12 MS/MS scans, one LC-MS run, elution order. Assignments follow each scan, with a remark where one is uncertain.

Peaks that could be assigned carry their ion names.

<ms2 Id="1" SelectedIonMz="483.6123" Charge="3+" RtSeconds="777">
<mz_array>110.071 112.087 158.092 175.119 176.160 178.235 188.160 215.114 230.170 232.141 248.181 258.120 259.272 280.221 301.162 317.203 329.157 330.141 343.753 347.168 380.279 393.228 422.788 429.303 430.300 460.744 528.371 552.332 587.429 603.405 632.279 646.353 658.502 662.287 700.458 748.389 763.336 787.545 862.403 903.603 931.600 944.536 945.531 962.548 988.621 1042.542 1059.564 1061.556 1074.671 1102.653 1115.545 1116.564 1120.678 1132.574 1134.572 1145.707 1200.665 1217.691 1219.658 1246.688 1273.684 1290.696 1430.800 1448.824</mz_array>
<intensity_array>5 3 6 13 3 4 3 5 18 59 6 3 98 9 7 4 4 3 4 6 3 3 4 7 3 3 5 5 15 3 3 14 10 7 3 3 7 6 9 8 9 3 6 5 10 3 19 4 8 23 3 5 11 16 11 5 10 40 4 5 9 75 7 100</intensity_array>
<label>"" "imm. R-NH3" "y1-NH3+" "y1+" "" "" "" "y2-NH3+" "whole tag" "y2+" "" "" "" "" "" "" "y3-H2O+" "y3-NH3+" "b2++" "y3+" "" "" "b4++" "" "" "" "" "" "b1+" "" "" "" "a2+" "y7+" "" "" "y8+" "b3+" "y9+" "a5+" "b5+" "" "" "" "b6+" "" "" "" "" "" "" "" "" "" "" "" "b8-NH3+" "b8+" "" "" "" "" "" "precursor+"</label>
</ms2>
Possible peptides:
1. [TMT6plex]-K[TMT6plex]VTGSGNN[Deamidated]GR: very high, 99%
Elemental formula: C54[13C]8H107N17[15N]2O20; Precursor mass error: +0.1 ppm; Share of listed intensity explained: 46%

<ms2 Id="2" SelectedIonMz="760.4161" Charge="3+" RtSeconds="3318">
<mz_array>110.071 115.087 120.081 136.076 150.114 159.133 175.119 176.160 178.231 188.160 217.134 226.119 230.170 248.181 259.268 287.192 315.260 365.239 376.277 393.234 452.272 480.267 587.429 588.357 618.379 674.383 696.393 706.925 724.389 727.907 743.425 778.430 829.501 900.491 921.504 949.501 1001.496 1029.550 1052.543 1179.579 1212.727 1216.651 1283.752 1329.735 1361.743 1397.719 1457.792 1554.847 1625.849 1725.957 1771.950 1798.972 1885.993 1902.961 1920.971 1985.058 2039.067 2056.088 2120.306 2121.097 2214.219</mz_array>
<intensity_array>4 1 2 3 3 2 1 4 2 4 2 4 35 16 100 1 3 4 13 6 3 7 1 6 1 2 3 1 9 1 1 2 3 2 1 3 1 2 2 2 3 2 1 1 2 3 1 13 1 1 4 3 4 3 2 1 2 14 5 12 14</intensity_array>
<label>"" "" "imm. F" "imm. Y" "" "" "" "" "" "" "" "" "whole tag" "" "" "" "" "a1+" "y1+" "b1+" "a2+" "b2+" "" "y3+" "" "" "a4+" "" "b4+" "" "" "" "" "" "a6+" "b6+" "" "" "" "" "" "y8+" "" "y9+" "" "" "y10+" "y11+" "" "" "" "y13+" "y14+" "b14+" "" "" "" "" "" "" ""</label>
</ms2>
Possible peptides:
1. [TMT6plex]-YSPFPQIQNTERPDK[TMT6plex] via the M+1 peak: very high, 99%
Elemental formula: C97[13C]8H162N24[15N]2O30; Share of listed intensity explained: 34%

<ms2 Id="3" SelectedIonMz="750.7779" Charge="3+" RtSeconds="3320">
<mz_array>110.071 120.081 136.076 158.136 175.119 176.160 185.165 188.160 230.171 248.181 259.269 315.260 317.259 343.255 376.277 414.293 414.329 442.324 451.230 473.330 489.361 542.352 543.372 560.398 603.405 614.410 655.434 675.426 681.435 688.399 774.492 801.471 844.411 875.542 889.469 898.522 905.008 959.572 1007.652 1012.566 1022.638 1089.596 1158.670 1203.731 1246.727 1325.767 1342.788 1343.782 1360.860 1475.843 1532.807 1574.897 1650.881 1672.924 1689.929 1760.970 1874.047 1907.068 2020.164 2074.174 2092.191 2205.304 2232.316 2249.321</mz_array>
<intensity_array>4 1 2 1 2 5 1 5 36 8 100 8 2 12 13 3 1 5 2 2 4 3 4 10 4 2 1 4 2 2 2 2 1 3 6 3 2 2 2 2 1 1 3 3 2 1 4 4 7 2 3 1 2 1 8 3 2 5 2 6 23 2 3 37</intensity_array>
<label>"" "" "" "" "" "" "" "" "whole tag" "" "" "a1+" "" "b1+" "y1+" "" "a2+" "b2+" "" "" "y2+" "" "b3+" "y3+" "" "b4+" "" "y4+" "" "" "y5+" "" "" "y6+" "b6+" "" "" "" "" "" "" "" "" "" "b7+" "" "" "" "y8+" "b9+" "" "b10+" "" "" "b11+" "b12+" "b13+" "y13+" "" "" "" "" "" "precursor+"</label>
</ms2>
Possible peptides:
1. [TMT6plex]-LVTAC[Carbamidomethyl]DK[TMT6plex]QTVDAIK[TMT6plex] via the M+1 peak: very high, 99%
Elemental formula: C90[13C]12H176N21[15N]3O29S; Share of listed intensity explained: 44%

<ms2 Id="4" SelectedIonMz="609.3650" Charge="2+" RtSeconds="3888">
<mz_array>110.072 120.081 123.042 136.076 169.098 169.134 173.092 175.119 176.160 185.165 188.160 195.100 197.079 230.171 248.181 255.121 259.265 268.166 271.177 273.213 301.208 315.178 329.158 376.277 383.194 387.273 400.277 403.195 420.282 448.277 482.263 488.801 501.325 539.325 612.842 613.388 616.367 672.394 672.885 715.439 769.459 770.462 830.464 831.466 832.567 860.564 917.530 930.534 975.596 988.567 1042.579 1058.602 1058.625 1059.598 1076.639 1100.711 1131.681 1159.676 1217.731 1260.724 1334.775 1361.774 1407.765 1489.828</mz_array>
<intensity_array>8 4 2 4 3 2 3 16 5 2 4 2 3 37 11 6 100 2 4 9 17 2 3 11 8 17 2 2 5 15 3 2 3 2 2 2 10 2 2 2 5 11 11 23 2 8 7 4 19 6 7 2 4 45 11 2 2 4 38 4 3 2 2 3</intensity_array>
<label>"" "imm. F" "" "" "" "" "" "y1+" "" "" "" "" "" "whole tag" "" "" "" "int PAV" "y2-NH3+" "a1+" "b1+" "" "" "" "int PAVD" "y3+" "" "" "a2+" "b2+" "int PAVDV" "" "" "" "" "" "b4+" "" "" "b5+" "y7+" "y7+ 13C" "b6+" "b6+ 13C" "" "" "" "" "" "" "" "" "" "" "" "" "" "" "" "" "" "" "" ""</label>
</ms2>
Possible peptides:
1. [TMT6plex]-AFPAVDVIR via the M+1 peak: very high, 99%
Elemental formula: C54[13C]4H94N13[15N]O14; Share of listed intensity explained: 35%

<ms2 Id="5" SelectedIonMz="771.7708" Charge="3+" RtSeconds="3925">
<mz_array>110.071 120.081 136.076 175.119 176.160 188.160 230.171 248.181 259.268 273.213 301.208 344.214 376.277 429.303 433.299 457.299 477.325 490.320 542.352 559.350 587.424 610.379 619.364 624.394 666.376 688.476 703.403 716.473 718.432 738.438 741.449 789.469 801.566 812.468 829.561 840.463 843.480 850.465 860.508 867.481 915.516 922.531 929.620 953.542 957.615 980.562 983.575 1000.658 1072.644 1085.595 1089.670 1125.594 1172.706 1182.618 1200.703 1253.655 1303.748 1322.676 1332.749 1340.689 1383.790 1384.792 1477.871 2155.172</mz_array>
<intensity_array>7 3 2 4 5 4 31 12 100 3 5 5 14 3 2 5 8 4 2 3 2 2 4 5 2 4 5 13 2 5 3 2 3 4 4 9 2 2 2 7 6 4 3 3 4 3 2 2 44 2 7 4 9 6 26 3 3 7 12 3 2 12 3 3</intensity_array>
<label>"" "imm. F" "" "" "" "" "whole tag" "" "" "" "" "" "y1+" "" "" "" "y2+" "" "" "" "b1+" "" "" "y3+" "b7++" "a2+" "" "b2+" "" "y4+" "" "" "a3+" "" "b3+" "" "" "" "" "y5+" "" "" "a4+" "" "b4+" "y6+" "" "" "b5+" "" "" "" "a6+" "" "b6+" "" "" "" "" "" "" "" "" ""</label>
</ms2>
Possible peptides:
1. [TMT6plex]-K[TMT6plex]EIQDQMIENFTK[TMT6plex] via the M+2 peak: very high, 99%
Elemental formula: C94[13C]12H174N21[15N]3O30S; Share of listed intensity explained: 40%

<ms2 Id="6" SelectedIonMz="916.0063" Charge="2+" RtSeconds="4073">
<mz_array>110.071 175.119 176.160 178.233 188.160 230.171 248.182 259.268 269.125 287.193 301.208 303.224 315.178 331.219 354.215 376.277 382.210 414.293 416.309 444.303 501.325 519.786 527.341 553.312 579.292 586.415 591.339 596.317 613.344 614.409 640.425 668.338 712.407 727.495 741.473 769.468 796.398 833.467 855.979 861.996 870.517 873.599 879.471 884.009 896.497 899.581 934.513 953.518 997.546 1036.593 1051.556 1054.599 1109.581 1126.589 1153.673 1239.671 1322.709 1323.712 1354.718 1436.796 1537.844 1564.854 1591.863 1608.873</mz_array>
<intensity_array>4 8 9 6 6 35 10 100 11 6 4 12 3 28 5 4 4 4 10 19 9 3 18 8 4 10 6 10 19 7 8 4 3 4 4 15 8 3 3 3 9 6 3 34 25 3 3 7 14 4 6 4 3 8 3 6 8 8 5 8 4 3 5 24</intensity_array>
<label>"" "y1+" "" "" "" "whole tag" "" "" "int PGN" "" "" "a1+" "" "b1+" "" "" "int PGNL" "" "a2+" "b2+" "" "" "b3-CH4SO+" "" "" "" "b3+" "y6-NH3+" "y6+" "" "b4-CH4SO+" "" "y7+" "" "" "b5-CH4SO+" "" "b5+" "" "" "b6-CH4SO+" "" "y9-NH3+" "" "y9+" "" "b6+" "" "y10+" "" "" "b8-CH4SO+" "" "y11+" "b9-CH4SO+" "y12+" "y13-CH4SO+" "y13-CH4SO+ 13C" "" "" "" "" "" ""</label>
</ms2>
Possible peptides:
1. [TMT6plex]-TLM[Oxidation]IETPSVPGNLGR via the M+1 peak: very high, 99%
Elemental formula: C76[13C]4H137N20[15N]O25S; Share of listed intensity explained: 47%

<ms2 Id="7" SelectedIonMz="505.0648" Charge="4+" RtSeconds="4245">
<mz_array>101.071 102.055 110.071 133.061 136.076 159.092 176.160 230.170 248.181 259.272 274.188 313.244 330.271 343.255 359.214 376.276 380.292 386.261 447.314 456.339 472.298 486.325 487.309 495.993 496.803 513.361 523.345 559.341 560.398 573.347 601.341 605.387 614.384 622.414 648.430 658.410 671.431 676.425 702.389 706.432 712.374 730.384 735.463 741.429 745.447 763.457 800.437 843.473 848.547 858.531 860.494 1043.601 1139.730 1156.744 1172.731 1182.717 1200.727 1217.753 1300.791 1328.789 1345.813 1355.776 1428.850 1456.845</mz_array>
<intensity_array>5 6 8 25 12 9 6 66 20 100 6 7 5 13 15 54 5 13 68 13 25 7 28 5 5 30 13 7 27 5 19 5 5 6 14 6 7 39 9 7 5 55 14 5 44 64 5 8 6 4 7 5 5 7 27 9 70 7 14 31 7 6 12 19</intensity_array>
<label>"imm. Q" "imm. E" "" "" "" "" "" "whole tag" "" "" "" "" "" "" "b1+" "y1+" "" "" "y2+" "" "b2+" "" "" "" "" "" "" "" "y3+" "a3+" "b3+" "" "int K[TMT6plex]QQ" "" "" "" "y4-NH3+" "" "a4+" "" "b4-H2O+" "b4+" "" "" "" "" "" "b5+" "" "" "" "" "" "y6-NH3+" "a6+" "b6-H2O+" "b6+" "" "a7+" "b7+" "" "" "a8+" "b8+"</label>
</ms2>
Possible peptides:
1. [TMT6plex]-ELEELK[TMT6plex]QQLAK[TMT6plex] via the M+1 peak: very high, 99%
Elemental formula: C82[13C]12H161N18[15N]3O26; Share of listed intensity explained: 49%

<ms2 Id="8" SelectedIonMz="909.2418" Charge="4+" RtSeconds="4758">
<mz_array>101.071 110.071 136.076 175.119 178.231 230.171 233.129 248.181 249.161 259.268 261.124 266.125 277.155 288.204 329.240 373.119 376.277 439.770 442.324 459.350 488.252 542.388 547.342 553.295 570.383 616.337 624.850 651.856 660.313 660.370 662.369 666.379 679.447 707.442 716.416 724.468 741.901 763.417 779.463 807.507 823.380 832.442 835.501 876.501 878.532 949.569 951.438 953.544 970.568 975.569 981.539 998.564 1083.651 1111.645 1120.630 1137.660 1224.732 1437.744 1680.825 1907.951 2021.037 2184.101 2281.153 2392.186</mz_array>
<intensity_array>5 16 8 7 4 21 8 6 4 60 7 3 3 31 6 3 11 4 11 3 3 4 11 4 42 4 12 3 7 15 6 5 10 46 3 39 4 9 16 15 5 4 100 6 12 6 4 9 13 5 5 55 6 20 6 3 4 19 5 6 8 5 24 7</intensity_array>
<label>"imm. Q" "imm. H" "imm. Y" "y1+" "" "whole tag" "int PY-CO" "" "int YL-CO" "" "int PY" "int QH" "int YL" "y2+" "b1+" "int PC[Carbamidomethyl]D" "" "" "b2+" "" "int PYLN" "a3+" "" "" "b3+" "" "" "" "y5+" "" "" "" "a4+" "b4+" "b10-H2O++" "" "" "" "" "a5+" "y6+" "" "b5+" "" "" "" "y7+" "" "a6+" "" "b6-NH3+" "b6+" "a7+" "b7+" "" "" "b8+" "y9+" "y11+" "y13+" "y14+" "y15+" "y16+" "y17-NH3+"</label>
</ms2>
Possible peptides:
1. [TMT6plex]-VLQHQYLLQPYLNIQDK[TMT6plex]EQYPC[Carbamidomethyl]DIR via the M+1 peak: very high, 98%
Elemental formula: C159[13C]8H260N40[15N]2O46S; Share of listed intensity explained: 67%

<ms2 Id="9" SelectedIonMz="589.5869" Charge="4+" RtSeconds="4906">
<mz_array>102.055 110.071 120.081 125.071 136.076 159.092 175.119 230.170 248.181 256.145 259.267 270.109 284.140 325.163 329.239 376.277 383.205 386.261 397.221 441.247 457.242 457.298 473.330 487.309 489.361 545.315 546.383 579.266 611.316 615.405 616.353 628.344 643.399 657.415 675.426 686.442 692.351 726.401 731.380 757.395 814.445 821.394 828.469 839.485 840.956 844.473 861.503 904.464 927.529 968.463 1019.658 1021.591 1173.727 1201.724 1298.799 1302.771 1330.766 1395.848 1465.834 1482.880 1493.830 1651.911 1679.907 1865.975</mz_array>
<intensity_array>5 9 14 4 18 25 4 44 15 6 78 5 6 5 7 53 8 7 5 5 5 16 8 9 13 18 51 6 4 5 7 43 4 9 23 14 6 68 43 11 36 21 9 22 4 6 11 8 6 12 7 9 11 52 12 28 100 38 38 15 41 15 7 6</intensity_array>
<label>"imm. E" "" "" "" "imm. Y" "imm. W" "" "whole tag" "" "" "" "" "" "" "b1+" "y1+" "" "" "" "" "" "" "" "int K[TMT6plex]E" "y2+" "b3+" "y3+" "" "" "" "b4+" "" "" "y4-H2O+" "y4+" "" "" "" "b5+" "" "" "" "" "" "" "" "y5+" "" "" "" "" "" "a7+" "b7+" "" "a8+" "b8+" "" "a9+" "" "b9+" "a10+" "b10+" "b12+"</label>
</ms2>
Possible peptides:
1. [TMT6plex]-VTDADIK[TMT6plex]EYWEGLK[TMT6plex] via the M+1 peak: very high, 99%
Elemental formula: C100[13C]12H175N20[15N]3O31; Share of listed intensity explained: 53%

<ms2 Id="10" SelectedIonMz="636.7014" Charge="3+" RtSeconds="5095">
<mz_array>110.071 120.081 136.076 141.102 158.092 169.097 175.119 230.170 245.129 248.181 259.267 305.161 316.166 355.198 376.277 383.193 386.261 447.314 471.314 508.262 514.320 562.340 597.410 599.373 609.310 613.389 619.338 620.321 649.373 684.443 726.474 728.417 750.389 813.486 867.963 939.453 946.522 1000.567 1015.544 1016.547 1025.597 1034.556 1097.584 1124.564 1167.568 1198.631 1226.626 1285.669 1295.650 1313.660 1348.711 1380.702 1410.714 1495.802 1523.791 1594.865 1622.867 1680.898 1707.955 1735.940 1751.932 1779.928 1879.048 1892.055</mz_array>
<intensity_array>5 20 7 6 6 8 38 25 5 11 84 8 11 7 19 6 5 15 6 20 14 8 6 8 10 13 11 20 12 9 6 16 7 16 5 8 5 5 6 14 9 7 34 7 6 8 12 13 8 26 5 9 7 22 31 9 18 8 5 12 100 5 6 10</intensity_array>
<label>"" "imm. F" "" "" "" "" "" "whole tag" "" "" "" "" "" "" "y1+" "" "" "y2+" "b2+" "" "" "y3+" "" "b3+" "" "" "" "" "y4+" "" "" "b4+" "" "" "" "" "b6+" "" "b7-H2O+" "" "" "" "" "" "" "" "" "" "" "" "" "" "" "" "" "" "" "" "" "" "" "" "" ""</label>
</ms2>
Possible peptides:
1. [TMT6plex]-QLQEFASILSN[Deamidated]AK[TMT6plex]: moderate, 75%
2. none of these: very low, 25%

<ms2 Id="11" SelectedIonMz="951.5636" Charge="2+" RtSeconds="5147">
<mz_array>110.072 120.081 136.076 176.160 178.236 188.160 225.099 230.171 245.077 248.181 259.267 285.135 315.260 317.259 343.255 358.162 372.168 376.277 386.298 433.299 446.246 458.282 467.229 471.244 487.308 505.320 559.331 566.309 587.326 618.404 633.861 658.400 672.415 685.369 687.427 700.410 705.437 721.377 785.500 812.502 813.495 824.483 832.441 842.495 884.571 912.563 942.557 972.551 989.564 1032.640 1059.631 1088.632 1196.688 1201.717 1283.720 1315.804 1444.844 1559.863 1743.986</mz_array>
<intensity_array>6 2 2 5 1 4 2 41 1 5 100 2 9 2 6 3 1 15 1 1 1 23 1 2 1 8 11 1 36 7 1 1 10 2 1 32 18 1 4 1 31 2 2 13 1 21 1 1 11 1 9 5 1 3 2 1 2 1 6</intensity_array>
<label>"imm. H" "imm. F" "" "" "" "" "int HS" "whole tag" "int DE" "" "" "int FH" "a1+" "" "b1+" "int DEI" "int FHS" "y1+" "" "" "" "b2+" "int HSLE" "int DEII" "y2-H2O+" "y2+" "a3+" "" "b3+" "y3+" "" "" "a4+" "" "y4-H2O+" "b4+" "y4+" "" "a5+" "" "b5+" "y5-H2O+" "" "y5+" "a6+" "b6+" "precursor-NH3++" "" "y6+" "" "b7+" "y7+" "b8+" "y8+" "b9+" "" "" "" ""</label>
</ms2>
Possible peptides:
1. [TMT6plex]-IDEIIVFHSLEK[TMT6plex] via the M+1 peak: very high, 99%
Elemental formula: C83[13C]8H147N17[15N]2O24; Share of listed intensity explained: 70%

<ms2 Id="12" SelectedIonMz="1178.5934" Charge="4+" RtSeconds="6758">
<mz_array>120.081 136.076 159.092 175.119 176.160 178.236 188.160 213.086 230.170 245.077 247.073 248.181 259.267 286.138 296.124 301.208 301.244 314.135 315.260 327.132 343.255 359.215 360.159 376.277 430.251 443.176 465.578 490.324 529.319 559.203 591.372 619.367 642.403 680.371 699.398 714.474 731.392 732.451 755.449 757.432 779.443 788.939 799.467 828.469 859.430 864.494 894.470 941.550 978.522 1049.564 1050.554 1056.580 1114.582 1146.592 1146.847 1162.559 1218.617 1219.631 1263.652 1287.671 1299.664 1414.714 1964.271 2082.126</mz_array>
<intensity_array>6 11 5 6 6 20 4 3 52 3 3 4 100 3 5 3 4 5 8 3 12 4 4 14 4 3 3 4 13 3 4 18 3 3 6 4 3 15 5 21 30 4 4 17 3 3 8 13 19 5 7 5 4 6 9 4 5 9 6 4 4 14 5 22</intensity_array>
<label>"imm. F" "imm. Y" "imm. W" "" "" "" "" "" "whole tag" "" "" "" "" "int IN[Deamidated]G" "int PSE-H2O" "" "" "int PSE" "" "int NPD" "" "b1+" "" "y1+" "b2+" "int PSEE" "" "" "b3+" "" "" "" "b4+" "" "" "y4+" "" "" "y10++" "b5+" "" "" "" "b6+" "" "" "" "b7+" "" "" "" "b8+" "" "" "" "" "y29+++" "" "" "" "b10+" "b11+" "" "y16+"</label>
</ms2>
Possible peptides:
1. [TMT6plex]-EAVLDAIN[Deamidated]GWDPSEEALYYFNPDTATSPWIWGRPQIK[TMT6plex] via the M+2 peak: high, 90%
Elemental formula: C213[13C]8H320N48[15N]2O64; Share of listed intensity explained: 40%

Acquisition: Material from Bacillus subtilis PY79 was analysed. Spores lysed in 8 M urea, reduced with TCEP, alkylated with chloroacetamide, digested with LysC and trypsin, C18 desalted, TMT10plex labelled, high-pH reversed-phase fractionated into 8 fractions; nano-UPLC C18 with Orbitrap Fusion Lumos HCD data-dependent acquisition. Sample conditions: strain: PY79; material: mature spores; extract: high pH reversed-phase peptide fraction; fraction: 5. Digestion: trypsin.